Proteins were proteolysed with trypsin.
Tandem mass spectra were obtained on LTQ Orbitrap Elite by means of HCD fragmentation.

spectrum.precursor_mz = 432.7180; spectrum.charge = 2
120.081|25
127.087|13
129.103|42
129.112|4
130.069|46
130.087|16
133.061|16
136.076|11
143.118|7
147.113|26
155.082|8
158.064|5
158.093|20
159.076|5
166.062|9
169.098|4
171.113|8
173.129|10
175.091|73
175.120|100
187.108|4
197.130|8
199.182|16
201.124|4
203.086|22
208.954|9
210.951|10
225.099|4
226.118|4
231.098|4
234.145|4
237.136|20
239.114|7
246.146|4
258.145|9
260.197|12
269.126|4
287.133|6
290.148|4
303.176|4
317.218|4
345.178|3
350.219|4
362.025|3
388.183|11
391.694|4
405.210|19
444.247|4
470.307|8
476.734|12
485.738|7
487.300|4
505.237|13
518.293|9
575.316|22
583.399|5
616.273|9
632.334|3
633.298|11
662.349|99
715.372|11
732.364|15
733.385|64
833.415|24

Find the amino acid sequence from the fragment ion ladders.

The 2+ precursor ion, m/z 432.7180, has neutral mass 863.421 Da.

Take water plus a proton (19.018) as the start and read the y series from the C-terminus:
y1 175.120: +156.102 = R
y3 405.210: +230.090 = possibly E + T, or M + V
y4 518.293: +113.083 = L/I
y5 575.316: +57.023 = G
y6 662.349: +87.033 = S
y7 733.385: +71.036 = A
Last y ion to whole peptide (MH+): 131.04 = M

That gives MASGL[gap 230.090]R; these steps do not settle the rest. Read L as L or I.

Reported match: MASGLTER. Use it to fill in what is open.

The gap of 230.090 is TE, calculated 230.090.
Calculated mass 863.417 Da; observed 863.421 Da.

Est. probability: 0.99
Ions assigned: {"175.120": "y1", "662.349": "y6", "175.091": "a2", "733.385": "y7", "575.316": "y5", "203.086": "b2", "158.093": "y1-17", "405.210": "y3", "388.183": "y3-17", "715.372": "y7-18", "258.145": "int SGL", "518.293": "y4", "171.113": "int GL", "143.118": "int GL-28", "287.133": "y2-17", "159.076": "int AS", "231.098": "int TE"}